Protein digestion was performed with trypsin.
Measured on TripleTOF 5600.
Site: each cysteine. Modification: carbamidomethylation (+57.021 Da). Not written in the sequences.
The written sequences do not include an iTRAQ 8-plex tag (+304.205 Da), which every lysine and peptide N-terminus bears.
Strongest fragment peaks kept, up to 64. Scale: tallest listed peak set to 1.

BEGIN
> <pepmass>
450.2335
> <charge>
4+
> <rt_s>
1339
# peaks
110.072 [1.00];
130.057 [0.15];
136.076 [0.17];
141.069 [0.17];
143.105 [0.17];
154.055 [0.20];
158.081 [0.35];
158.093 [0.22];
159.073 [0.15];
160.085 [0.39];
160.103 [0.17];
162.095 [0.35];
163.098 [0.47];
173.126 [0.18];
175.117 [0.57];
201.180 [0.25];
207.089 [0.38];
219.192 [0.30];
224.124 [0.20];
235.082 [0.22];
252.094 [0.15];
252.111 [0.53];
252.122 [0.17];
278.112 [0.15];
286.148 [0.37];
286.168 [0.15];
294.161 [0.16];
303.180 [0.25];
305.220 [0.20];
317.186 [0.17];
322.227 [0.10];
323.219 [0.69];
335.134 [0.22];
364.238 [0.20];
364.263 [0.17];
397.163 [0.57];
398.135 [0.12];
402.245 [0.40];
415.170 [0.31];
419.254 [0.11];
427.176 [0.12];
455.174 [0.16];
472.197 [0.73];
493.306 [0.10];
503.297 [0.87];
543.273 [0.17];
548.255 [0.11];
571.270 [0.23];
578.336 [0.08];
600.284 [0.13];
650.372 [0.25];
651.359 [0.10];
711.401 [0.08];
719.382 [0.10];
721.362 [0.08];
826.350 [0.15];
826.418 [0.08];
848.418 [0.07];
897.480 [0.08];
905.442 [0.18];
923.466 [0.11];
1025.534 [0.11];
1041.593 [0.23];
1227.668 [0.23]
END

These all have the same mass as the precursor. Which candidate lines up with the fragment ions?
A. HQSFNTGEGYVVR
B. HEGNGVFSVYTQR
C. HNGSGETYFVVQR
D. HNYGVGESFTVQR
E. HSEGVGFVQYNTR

Option D, HNYGVGESFTVQR.

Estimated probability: 99%
Peak assignments: imm(H) at 110.072; y4 at 503.297; y1 at 175.117; y3 at 402.245; y2-17 at 286.148; y2 at 303.180; y5 at 650.372; y1-17 at 158.093; y8-18 at 905.442; imm(Y) at 136.076; y8 at 923.466; b3 at 719.382; y7-18 at 848.418